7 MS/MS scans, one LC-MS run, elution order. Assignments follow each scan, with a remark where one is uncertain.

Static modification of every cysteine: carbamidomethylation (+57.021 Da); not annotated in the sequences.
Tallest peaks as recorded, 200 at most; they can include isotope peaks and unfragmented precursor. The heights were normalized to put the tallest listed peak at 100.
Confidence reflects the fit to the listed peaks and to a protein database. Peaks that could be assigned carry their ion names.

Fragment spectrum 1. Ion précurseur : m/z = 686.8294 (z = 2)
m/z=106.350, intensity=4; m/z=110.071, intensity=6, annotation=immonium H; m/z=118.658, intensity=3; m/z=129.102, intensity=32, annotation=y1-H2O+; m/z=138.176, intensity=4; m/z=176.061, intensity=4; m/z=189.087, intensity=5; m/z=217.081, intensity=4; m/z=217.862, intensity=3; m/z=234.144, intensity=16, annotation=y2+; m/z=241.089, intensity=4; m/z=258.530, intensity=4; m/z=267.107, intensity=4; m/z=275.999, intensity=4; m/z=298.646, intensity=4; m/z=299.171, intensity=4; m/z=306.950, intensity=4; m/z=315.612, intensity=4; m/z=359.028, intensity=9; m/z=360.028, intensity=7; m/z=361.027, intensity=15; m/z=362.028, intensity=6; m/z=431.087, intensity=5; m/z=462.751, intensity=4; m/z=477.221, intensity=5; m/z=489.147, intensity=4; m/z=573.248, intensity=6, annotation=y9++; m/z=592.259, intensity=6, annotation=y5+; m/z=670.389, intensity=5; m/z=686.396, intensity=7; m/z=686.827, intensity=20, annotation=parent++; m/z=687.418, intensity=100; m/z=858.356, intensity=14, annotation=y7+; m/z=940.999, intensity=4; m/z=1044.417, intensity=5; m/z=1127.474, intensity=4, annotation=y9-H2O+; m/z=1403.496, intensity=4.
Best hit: KVTWHEDQDSK - probable, 90%
Elemental formula: C59H89N17O21; Calculated monoisotopic mass: 1371.6419 Da; Observed mass: 1371.644 Da

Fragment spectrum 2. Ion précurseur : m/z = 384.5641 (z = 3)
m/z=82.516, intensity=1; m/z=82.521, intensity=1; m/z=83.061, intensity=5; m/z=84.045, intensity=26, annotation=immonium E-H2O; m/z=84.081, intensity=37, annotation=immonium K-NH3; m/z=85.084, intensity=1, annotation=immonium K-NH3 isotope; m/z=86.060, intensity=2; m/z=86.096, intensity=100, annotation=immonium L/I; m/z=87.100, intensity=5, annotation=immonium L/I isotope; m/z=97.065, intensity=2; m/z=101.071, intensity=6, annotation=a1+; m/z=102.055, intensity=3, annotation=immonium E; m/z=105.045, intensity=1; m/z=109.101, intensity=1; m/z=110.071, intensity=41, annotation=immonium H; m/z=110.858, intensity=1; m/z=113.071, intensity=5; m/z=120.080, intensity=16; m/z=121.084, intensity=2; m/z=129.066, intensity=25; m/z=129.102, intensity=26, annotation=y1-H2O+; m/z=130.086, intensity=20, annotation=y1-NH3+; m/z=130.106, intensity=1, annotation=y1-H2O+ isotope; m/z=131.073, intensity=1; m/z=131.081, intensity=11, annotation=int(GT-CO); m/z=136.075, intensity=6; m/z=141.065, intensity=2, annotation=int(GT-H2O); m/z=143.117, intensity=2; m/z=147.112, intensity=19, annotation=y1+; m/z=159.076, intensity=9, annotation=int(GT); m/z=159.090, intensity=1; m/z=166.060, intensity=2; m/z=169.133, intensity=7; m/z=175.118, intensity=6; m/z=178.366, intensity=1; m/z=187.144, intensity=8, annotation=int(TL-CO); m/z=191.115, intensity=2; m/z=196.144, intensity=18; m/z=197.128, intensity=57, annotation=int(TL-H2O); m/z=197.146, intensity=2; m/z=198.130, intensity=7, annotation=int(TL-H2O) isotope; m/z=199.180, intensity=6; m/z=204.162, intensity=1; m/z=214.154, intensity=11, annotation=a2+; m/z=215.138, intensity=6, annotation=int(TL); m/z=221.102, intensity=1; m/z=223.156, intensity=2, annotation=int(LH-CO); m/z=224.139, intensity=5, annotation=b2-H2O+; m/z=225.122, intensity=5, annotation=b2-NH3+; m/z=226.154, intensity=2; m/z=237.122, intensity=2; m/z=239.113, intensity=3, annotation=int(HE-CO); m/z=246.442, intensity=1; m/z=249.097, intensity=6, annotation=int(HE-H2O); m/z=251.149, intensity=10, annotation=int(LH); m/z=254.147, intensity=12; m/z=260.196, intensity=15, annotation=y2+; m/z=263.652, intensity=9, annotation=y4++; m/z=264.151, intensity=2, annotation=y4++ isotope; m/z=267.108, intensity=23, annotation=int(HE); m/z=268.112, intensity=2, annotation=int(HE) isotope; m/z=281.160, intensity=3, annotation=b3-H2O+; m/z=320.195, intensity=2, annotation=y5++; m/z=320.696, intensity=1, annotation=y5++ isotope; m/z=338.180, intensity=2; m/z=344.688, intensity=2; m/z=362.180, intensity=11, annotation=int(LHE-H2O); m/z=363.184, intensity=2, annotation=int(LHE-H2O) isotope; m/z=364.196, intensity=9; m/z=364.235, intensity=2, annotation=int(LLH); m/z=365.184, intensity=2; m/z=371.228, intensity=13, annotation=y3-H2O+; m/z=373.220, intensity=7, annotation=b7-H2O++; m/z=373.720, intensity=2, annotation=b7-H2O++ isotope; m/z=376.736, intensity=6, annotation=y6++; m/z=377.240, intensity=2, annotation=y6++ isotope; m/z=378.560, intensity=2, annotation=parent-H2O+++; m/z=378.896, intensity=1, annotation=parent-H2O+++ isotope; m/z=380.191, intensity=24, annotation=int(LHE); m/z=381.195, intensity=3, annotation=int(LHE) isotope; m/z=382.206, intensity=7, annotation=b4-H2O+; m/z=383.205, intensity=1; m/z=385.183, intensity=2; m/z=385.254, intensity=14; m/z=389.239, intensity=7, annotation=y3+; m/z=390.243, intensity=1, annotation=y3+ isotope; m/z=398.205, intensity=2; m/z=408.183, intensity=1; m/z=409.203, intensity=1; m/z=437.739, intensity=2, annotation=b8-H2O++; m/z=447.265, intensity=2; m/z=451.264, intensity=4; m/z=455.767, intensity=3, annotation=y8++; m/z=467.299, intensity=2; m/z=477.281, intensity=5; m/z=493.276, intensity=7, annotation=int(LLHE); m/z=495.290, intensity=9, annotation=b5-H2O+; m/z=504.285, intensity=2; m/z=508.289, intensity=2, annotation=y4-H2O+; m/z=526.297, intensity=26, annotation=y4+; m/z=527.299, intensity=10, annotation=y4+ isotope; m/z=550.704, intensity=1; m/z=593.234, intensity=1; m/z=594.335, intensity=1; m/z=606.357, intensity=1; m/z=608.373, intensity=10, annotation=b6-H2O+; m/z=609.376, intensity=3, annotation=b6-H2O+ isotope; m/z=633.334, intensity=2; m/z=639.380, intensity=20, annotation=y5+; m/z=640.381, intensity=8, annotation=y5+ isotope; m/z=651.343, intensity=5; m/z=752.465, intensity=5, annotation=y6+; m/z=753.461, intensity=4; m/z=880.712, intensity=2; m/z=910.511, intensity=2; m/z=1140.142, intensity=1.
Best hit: QIGTLLHELK - secure, 99%
Elemental formula: C52H90N14O15; Calculated monoisotopic mass: 1150.6710 Da; Observed mass: 1150.670 Da

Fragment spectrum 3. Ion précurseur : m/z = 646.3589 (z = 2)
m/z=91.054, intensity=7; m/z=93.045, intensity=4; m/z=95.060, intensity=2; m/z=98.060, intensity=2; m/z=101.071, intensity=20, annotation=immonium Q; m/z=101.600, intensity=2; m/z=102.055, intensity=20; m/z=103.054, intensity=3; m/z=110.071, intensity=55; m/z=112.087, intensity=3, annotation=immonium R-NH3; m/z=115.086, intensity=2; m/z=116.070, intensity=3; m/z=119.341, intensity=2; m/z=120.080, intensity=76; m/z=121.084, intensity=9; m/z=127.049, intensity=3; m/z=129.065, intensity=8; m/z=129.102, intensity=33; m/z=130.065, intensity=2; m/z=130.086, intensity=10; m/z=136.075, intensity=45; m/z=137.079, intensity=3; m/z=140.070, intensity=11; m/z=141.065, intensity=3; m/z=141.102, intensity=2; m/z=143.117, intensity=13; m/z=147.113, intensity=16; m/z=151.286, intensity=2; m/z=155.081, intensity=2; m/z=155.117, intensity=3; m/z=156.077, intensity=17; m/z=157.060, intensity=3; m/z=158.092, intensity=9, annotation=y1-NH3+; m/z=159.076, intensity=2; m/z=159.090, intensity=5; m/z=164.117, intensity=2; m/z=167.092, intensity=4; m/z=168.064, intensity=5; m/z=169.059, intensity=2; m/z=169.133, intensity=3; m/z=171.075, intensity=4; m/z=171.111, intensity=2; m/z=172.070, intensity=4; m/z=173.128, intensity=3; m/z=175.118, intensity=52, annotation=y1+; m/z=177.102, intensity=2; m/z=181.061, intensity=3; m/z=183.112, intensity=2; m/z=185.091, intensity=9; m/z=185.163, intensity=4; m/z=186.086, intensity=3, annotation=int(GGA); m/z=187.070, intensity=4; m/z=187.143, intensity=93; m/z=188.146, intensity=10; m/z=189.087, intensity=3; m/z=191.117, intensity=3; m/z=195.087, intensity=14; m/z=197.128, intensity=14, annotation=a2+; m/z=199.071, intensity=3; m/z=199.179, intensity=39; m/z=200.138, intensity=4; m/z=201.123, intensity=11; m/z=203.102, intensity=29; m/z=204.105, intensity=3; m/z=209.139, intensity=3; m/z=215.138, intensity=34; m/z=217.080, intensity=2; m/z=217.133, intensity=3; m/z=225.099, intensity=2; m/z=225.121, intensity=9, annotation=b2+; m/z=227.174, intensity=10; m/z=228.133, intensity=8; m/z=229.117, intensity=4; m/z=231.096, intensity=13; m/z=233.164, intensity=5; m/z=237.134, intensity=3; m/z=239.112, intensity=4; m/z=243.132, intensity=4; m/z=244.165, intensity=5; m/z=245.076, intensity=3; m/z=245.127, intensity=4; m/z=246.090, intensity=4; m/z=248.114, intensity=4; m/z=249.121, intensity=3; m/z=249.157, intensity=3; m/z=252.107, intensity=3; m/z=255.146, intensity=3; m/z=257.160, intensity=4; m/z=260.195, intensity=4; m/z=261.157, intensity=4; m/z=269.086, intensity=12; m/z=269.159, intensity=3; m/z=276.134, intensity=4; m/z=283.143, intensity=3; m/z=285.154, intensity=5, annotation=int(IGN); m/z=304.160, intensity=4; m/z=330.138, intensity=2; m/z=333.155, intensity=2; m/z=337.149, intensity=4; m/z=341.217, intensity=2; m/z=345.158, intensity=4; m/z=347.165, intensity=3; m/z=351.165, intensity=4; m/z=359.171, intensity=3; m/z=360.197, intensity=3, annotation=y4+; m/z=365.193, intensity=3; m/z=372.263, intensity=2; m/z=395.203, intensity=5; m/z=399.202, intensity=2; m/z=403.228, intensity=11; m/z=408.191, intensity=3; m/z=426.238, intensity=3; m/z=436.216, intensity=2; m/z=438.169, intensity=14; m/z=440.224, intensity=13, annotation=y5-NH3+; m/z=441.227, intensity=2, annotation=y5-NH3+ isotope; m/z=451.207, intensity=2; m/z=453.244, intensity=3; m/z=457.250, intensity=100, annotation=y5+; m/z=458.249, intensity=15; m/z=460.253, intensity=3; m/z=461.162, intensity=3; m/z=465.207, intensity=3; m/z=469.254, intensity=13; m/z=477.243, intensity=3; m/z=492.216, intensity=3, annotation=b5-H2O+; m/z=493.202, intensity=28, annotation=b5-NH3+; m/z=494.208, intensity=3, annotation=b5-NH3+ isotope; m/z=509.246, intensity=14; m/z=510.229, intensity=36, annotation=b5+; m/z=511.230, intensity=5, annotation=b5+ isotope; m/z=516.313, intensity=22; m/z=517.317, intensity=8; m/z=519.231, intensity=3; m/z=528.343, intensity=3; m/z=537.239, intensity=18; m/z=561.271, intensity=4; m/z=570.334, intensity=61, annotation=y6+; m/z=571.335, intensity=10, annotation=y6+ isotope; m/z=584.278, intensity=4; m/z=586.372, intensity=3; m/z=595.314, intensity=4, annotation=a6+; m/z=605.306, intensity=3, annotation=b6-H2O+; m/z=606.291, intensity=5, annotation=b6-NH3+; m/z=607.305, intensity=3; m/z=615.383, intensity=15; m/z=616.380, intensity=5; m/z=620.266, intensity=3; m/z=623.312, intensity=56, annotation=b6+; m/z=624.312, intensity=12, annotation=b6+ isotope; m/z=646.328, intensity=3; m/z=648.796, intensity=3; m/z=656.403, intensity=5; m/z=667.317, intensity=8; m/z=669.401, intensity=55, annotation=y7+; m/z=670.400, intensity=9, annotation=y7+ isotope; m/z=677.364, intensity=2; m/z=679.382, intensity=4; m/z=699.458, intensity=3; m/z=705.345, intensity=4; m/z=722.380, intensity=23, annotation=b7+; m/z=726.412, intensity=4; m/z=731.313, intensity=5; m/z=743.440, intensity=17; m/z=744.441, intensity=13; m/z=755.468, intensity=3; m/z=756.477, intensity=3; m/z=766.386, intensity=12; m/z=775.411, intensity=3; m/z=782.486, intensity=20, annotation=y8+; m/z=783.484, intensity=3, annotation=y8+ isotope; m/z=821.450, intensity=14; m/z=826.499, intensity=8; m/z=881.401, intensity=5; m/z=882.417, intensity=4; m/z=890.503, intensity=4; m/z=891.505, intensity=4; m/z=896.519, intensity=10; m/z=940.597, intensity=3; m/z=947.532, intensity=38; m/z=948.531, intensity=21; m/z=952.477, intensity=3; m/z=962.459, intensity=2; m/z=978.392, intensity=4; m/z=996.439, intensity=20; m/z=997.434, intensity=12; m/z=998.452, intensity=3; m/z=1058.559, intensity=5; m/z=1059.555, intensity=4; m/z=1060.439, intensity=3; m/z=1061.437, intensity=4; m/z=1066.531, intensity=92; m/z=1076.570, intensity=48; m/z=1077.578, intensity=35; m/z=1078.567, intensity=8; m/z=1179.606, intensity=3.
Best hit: [-17.0265]-QIGNNLVIPGGAR - secure, 99%
Elemental formula: C56H94N18O17; Calculated monoisotopic mass: 1290.7044 Da; Observed mass: 1290.703 Da
Probable co-eluting peptide: TEDDVM[+15.9949]DFFR/2 at m/z 645.77, with b2+ 231.096, y3+ 469.254, y4+ 584.278, y5+ 731.313, y8+ 1060.439

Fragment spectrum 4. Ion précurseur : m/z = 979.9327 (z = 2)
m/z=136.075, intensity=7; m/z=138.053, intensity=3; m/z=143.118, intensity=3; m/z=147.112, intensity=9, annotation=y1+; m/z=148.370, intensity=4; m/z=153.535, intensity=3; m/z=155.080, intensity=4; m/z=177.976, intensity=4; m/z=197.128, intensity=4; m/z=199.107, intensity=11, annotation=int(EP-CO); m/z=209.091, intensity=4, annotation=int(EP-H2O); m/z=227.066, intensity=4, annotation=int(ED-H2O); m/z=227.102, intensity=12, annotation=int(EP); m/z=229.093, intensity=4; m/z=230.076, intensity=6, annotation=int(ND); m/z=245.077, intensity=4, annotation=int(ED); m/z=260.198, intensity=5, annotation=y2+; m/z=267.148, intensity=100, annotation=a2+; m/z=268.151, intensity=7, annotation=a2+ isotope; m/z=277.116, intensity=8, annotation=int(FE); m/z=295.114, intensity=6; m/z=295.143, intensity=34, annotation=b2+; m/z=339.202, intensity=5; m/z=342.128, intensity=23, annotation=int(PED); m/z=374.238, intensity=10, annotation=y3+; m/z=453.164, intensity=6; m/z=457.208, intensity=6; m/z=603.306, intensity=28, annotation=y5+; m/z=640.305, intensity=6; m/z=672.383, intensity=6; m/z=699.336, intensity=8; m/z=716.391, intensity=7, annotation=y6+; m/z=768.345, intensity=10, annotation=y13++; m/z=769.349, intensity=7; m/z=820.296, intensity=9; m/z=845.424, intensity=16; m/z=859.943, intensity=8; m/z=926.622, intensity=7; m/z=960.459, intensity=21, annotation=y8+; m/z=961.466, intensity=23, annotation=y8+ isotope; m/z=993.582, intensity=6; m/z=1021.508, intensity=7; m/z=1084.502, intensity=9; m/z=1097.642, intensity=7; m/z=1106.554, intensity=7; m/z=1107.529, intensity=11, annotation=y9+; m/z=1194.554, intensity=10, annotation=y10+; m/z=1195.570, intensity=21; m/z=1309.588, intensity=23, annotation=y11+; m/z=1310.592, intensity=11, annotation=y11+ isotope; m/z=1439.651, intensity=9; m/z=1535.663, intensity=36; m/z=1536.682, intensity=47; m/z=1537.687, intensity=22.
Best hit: FFEPEDSFDEINDNIK - secure, 99%
Elemental formula: C88H123N19O32; Calculated monoisotopic mass: 1957.8582 Da; Observed mass: 1957.851 Da

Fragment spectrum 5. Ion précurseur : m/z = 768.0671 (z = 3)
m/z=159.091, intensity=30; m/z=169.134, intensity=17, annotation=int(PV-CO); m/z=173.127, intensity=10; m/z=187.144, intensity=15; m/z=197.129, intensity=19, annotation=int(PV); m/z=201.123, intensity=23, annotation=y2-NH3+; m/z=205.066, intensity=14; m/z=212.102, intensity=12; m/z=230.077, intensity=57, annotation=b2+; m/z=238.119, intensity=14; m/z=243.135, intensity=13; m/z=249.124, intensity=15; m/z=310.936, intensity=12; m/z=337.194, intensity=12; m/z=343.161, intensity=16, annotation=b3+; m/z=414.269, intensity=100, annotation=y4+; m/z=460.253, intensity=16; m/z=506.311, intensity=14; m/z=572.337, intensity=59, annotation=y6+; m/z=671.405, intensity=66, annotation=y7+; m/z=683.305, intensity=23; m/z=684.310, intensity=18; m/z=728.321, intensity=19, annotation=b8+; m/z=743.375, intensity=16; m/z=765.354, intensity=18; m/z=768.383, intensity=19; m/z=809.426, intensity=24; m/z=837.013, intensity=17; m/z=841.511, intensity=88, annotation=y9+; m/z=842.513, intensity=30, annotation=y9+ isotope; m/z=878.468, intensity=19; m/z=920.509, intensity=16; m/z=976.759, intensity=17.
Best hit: DNLGGGDVTQIDYLGLVGTPVAK - probable, 90%
Elemental formula: C101H164N26O35; Calculated monoisotopic mass: 2301.1852 Da; Observed mass: 2301.179 Da

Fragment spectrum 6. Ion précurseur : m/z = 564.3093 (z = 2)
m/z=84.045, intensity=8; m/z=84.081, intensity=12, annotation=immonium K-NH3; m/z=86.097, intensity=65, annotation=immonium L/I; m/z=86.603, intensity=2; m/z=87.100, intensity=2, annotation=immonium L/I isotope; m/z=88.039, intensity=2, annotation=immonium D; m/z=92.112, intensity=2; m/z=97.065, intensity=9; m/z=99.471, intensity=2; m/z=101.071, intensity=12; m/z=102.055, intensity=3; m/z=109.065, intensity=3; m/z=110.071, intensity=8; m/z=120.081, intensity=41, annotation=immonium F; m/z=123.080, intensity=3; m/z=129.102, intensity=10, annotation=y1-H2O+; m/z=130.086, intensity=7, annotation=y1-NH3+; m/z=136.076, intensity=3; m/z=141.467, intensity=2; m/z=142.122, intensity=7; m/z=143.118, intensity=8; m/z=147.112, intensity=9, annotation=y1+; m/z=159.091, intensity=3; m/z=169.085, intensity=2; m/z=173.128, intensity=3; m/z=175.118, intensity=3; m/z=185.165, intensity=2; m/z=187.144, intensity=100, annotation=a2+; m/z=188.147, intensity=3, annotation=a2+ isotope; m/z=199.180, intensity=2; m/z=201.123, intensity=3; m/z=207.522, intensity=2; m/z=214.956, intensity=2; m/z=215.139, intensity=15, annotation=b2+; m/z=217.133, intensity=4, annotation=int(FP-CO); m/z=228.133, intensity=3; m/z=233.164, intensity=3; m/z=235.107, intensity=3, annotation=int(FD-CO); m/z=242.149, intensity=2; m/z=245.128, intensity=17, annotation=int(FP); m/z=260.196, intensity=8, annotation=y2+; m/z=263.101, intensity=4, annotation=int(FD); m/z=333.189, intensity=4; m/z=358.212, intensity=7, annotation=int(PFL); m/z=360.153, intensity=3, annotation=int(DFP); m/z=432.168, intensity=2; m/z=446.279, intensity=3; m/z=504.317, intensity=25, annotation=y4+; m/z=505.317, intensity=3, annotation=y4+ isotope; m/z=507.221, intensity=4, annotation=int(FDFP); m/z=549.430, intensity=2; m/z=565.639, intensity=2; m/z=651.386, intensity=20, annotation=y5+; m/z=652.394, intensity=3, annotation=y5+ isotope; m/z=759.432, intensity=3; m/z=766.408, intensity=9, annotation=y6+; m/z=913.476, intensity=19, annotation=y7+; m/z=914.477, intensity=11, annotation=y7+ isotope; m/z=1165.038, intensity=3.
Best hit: TLFDFPFLK - secure, 99%
Elemental formula: C58H82N10O13; Calculated monoisotopic mass: 1126.6063 Da; Observed mass: 1126.604 Da

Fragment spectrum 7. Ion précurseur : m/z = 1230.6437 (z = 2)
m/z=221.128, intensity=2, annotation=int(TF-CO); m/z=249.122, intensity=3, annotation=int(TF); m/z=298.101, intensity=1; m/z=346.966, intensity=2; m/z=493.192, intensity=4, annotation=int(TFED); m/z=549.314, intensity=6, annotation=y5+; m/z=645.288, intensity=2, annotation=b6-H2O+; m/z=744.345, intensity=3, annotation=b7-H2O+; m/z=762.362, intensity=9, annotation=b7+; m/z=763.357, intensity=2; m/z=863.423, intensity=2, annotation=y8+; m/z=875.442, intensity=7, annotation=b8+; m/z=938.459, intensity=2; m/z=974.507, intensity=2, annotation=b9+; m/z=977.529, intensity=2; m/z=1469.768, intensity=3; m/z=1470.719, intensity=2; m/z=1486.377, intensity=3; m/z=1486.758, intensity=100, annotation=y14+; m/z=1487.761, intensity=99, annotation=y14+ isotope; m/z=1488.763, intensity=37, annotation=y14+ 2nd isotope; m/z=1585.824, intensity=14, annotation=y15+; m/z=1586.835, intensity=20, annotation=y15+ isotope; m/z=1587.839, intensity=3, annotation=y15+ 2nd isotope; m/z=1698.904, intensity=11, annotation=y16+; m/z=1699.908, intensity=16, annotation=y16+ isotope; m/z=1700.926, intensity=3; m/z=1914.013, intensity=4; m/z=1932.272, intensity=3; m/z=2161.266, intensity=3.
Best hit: GITFEDVLVPAENVLGQEGLGFR - uncertain, 60% or something unlisted - uncertain, 40%
Observed mass: 2459.273 Da

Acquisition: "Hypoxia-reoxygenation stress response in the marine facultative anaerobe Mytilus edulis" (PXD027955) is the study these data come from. The sample material stems from Mytilus edulis. Sample details: material: digestive gland mitochondria; extract: phosphoprotein enrichment; treatment: normoxic control. Protease for the digest: trypsin. Data were collected on Q Exactive.